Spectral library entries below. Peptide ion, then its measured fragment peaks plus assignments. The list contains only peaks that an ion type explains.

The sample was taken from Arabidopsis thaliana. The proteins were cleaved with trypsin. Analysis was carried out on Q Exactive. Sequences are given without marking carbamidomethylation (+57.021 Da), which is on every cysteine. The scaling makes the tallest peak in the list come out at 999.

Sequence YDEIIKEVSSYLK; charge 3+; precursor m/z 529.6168
477.267   366 <y8++>
510.292   165 <y4>
533.811   298 <y9++>
590.357   168 <y10++>
597.324   549 <y5>
645.869   225 <y11-H2O++>
654.875   426 <y11++>
696.390   469 <y6>
703.879   120 <y12-NH3++>
712.389   999 <y12++>
807.429   113 <y7-H2O>
825.432   829 <y7>
953.530   912 <y8>
1066.620   544 <y9>
ID confidence: 99%